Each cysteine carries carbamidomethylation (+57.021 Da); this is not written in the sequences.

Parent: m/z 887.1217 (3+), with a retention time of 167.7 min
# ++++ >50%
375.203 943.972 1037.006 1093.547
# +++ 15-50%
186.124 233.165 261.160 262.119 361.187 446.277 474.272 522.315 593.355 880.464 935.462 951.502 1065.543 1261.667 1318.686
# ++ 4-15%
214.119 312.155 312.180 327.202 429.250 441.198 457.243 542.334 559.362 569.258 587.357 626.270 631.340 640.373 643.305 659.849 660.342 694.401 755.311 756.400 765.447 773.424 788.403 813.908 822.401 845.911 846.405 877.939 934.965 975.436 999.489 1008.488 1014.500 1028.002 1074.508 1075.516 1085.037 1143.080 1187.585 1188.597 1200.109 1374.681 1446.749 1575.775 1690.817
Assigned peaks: 186.124: internal NV-CO, 214.119: internal NV, 233.165: a(2), 261.160: b(2), 262.119: internal FN, 312.155: internal PVD, 312.180: y(2), 327.202: internal NVL, 361.187: internal FNV, 375.203: b(3), 441.198: internal EPVD, 446.277: a(4), 457.243: b(4)-NH3, 474.272: b(4), 522.315: y(4), 559.362: a(5), 569.258: internal PVDEQ, 587.357: b(5), 593.355: y(5), 631.340: y(12)++, 659.849: y(13)++, 694.401: y(6), 756.400: b(7)-NH3, 773.424: b(7), 788.403: y(15)++, 845.911: y(16)++, 846.405: y(16)++ iso1, 880.464: y(8), 934.965: y(18)-H2O++, 935.462: y(18)-NH3++, 943.972: y(18)++, 951.502: y(9), 999.489: y(19)-H2O++, 1008.488: y(19)++, 1028.002: y(20)-H2O++, 1037.006: y(20)++, 1065.543: y(10), 1085.037: y(21)-NH3++, 1093.547: y(21)++, 1143.080: y(22)++, 1200.109: y(23)++, 1261.667: y(12), 1318.686: y(13), 1446.749: y(14), 1690.817: y(16)
ID: IFNVLGEPVDEQGPVNAS[+27.9949]ATAPIHR
Reliability: 90%
Other candidates: none
Modified residues: formylation on S18
Mass error: +1.2 ppm
Backbone bonds with an ion: 18 of 24
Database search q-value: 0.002
Residues the ladder does not order: I1-F2, P8-V9, P14-V15, S18-A19, P22-I23, H24-R25

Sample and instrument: Digest: trypsin. Fragmentation was carried out by HCD, with Q Exactive as the instrument.